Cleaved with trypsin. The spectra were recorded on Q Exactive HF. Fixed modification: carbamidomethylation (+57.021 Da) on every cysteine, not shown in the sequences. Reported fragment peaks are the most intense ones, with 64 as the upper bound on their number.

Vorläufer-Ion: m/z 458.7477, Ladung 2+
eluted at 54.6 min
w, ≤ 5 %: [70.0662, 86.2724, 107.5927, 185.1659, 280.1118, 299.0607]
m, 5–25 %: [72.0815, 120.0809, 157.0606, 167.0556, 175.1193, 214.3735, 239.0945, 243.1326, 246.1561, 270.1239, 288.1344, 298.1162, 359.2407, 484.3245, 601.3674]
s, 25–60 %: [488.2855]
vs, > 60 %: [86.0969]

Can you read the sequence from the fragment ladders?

The precursor appears at m/z 458.7477 with charge 2+; its neutral mass is 915.481 Da.

y series, C-terminal end first, starting from the mass of water plus a proton (19.018):
y1 175.1193: +156.1015 = R
y2 246.1561: +71.0368 = A
y3 359.2407: +113.0846 = L/I
y4 488.2855: +129.0448 = E
y5 601.3674: +113.0819 = L/I
From the final y ion to the whole peptide (MH+): 315.12 = a gap that could be E + W

Result: {315.12}LELAR, incomplete where a mass is shown. Any L could be I.

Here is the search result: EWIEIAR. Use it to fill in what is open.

Gap 315.12 -> EW (315.122)
Whole peptide: calculated 915.481 Da, measured 915.481.

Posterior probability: 99%
Fragment assignments: 175.1193 -> y1, 246.1561 -> y2, 359.2407 -> y3, 488.2855 -> y4, 601.3674 -> y5, 298.1162 -> b2-18, 288.1344 -> a2, 243.1326 -> int IE, 86.0969 -> imm. L/I